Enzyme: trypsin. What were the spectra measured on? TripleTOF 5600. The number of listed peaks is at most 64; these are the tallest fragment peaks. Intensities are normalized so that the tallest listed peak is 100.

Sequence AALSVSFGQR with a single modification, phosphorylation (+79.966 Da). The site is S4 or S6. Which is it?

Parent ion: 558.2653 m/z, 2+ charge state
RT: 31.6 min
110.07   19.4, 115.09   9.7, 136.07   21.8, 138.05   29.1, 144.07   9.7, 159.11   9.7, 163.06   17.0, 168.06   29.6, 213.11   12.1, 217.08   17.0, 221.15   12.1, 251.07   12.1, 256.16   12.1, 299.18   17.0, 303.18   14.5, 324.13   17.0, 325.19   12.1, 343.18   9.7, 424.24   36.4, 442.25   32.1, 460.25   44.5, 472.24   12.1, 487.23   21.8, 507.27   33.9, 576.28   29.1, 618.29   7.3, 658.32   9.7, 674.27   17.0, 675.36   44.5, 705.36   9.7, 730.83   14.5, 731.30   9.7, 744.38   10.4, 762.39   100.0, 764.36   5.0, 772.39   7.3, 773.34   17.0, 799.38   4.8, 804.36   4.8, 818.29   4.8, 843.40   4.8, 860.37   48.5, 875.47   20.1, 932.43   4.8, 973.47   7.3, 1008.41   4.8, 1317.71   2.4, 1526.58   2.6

y5 at 674.27 and y6 at 773.34: consistent with S6, not with S4. The modification is on S6: AALSVS(+79.97)FGQR.

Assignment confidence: 0.99
Peak identities:
ion	m/z
y2	303.18
y4	507.27
y5	674.27
y6	773.34
y7	860.37
y8	973.47
y8(2+)	487.23
y3-NH3	343.18
y6-H3PO4	675.36
y7-H3PO4	762.39
y8-H3PO4	875.47
b4-H2O	325.19
a2	115.09